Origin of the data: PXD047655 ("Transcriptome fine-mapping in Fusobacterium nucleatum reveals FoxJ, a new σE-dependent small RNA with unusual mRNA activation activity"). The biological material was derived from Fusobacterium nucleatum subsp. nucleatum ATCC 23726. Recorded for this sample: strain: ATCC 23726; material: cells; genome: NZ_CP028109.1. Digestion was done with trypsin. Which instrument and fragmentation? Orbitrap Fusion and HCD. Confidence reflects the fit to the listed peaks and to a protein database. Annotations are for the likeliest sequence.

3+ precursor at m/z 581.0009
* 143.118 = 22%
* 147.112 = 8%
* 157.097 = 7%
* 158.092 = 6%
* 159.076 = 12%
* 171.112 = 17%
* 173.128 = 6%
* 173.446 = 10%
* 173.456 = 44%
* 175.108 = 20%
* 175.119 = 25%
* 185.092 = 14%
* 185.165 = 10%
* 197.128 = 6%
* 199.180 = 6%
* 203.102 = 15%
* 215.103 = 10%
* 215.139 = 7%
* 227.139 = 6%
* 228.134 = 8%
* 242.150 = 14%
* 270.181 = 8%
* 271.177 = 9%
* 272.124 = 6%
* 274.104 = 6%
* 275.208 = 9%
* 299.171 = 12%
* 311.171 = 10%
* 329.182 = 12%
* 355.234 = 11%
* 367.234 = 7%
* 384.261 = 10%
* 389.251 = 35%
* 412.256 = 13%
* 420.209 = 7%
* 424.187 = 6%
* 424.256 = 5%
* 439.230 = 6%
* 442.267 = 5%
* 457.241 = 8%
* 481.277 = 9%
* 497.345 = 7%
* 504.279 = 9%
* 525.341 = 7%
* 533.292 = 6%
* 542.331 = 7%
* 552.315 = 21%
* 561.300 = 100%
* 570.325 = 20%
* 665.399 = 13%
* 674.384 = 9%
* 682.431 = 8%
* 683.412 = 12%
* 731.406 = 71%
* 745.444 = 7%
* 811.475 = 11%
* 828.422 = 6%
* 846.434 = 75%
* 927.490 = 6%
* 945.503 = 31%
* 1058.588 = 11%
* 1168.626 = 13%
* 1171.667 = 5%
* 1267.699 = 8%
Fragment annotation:
ion	m/z
internal IG-CO	143.118
y1-NH3	158.092
b2	159.076
internal IG	171.112
y1	175.119
internal TL-H2O	197.128
internal VD	215.103
internal TL	215.139
internal GIG	228.134
internal AIG	242.150
y2-NH3	271.177
internal VDG	272.124
internal GDT	274.104
internal GIGA	299.171
b4-H2O	311.171
b4	329.182
internal AIGI	355.234
y3	389.251
b5-H2O	424.256
b5	442.267
b6-H2O	481.277
y4	504.279
a7	542.331
b7-H2O	552.315
y5	561.300
b7	570.325
b8-H2O	665.399
y6	674.384
b8	683.412
y7	731.406
y8-H2O	828.422
y8	846.434
y9-H2O	927.490
y9	945.503
y10	1058.588
y11	1171.667
Proposed peptides:
* SAIGIGALLVDGIGDTLR	99%
Modifications: none
Chemical formula: C76H133N21O25
Monoisotopic mass: 1739.9781 Da
Precursor error: +1.6 ppm
Bonds covered: 13 of 17
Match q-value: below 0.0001
Measured neutral mass: 1739.981 Da
Order taken from the database: S1-A2, I3-G4, G6-A7, T16-L17